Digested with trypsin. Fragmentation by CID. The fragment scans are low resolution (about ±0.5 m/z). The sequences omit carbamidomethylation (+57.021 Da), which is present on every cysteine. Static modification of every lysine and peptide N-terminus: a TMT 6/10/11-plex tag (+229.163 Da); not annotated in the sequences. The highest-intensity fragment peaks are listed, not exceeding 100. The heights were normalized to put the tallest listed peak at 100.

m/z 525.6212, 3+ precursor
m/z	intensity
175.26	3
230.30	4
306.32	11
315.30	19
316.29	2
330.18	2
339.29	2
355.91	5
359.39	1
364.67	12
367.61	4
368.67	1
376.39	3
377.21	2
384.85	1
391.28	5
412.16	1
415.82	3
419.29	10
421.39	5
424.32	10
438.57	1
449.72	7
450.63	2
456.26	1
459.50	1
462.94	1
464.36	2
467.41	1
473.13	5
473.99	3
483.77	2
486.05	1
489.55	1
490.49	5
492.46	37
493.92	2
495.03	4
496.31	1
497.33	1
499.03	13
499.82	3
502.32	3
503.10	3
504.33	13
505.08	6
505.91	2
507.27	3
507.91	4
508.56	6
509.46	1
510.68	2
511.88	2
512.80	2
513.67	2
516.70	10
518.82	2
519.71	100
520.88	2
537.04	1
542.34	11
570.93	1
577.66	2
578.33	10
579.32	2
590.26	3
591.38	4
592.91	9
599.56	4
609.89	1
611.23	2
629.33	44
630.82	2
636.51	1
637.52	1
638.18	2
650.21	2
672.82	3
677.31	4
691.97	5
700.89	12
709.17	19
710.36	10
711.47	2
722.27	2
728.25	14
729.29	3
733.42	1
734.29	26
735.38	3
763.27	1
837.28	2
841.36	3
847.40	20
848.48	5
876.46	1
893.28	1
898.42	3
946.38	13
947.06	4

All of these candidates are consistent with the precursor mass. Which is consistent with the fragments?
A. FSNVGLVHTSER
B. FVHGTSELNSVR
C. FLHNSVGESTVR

Answer: A

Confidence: 99%
Fragment matches: 492.46 is y(4) | 629.33 is y(5) | 315.30 is y(5)++ | 728.25 is y(6) | 364.67 is y(6)++ | 841.36 is y(7) | 421.39 is y(7)++ | 898.42 is y(8) | 449.72 is y(8)++ | 499.03 is y(9)++ | 578.33 is b(3) | 677.31 is b(4) | 734.29 is b(5) | 847.40 is b(6) | 424.32 is b(6)++ | 946.38 is b(7) | 542.34 is b(8)++ | 592.91 is b(9)++ | 700.89 is b(11)++ | 519.71 is p-H2O+++ | 579.32 is b(3) 13C | 729.29 is y(6) 13C | 735.38 is b(5) 13C | 848.48 is b(6) 13C